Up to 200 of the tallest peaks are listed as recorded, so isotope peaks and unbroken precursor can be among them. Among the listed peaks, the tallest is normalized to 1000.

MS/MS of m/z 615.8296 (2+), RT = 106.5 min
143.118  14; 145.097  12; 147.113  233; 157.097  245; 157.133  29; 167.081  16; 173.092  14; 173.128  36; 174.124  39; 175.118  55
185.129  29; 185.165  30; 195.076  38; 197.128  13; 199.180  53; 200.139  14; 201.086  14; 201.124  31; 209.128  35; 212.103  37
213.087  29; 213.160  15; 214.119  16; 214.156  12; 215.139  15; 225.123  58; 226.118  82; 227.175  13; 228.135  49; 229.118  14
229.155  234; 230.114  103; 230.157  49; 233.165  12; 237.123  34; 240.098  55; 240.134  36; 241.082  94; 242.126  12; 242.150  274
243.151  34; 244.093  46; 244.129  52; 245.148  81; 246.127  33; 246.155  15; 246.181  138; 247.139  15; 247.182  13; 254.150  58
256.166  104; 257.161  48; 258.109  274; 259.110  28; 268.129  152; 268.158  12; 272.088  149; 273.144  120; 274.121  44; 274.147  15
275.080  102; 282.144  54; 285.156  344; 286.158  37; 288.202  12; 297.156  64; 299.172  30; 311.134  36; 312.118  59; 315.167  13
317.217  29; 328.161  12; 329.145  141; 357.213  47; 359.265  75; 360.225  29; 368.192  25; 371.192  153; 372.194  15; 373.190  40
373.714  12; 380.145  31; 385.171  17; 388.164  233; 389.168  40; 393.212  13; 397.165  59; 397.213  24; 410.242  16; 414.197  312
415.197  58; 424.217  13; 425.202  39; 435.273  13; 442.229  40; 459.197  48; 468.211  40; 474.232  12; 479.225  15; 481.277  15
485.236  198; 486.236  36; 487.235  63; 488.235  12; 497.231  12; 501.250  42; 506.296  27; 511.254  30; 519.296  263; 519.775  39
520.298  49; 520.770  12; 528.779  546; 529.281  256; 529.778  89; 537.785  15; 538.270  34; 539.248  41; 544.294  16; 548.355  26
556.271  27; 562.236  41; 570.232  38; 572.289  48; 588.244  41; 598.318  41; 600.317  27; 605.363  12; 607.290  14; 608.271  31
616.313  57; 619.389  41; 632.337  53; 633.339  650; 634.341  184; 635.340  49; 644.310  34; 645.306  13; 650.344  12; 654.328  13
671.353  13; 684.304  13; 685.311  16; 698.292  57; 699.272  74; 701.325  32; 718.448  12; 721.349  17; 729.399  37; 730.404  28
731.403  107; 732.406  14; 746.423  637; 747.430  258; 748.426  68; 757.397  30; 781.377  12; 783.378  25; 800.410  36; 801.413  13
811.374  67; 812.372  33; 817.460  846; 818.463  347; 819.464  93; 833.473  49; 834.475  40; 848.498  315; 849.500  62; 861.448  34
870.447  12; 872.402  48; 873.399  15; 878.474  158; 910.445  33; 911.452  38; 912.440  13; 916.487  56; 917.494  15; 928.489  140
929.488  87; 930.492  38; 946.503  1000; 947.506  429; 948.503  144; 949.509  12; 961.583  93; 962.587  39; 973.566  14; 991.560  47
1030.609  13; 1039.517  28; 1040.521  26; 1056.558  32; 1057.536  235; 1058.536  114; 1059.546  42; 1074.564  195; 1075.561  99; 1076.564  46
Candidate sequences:
1. (carb)-IQEALNC(cam)LVK 99%
Modifications: carbamylation on the N-terminus and carbamidomethylation on C7
Mass error: +0.7 ppm
Share of listed intensity explained: 68%
Cleavages seen: 9 of 9
Protein's organism: Homo sapiens
Neutral mass: 1229.645 Da
Order taken from the database: none
Peak assignments: y1 147.113 | y2 246.181 | y3 359.265 | y4 519.296 | y5 633.339 | y6 746.423 | y6++ 373.714 | y7 817.460 | y8 946.503 | y9 1074.564 | y9++ 537.785 | b1 157.097 | b2 285.156 | b3 414.197 | b4 485.236 | b5 598.318 | b7 872.402 | y2-NH3 229.155 | y6-NH3 729.399 | y8-H2O 928.489 | y9-H2O 1056.558 | y9-NH3 1057.536 | y9-H2O++ 528.779 | b2-NH3 268.129 | b4-NH3 468.211 | a2 257.161 | int(AL-CO) 157.133 | int(EA-CO) 173.092 | int(AL) 185.129 | int(LV-CO) 185.165 | int(LN-CO) 200.139 | int(EA) 201.086 | int(LV) 213.160 | int(LN) 228.135 | int(QE-CO) 230.114 | int(QE-H2O) 240.098 | int(C(cam)L-CO) 246.127 | int(QE) 258.109 | int(C(cam)L) 274.121 | int(NC(cam)) 275.080 | int(ALN) 299.172 | int(QEA-H2O) 311.134 | int(QEA) 329.145 | int(C(cam)LV) 373.190 | int(LNC(cam)) 388.164 | int(QEAL) 442.229 | int(NC(cam)LV) 487.235 | int(LNC(cam)L) 501.250 | y2-NH3 iso1 230.157 | y2 iso1 247.182 | int(QE) iso1 259.110 | b2 iso1 286.158 | int(LNC(cam)) iso1 389.168 | b3 iso1 415.197 | b4 iso1 486.236 | int(NC(cam)LV) iso1 488.235 | y4 iso1 520.298 | y9-H2O++ iso1 529.281 | y9-H2O++ iso2 529.778 | y5 iso1 634.341 | y5 iso2 635.340 | y6-NH3 iso1 730.404 | y6 iso1 747.430 | y6 iso2 748.426 | y7 iso1 818.463 | y7 iso2 819.464 | b7 iso1 873.399 | y8-H2O iso1 929.488 | y8-H2O iso2 930.492 | y8 iso1 947.506 | y8 iso2 948.503 | y8 iso3 949.509 | y9-NH3 iso1 1058.536 | y9-NH3 iso2 1059.546 | y9 iso1 1075.561 | y9 iso2 1076.564

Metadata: organism=Homo sapiens. Conditions of this sample: strain: NB4; material: cells; medium: RPMI-1640; method: label-free nanoLC-MS/MS, Q Exactive, Top10 HCD. enzyme=trypsin. Precursor fragmentation: HCD.